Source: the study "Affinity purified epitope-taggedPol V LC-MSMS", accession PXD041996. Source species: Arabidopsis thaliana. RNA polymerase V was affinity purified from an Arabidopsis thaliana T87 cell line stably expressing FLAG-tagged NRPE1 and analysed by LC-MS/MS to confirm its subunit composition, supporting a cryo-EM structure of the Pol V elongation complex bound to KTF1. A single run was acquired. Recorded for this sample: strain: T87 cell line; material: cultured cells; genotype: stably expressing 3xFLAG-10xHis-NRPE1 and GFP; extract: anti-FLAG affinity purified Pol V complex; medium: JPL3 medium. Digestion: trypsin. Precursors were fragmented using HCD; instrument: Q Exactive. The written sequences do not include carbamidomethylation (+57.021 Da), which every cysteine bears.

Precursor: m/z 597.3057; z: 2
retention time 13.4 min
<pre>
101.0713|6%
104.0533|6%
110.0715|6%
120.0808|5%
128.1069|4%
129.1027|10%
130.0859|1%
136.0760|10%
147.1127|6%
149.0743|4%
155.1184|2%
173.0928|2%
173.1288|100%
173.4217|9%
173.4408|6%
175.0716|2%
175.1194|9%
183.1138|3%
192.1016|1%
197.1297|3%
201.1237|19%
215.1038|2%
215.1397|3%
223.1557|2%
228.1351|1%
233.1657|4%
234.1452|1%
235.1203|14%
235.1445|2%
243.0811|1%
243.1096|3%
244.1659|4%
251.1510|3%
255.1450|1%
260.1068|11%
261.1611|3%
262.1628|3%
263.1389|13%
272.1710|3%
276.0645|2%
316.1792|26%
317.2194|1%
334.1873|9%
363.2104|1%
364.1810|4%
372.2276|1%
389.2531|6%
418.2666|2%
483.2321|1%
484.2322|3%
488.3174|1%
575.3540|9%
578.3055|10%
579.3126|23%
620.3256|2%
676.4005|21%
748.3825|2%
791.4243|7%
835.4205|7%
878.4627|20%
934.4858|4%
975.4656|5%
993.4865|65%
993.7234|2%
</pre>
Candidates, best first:
- TVDSDTSVTIR: very high, 99%
Modifications: none | Elemental formula: C48H84N14O21 | Calculated monoisotopic mass: 1192.5935 Da | Mass error: +2.8 ppm | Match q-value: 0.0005
Identified fragments: 173.1288 [a(2)], 175.1194 [y(1)], 183.1138 [b(2)-H2O], 197.1297 [internal TI-H2O], 201.1237 [b(2)], 215.1038 [internal VD], 215.1397 [internal TI], 372.2276 [y(3)-NH3], 389.2531 [y(3)], 488.3174 [y(4)], 575.3540 [y(5)], 676.4005 [y(6)], 791.4243 [y(7)], 878.4627 [y(8)], 975.4656 [y(9)-H2O], 993.4865 [y(9)]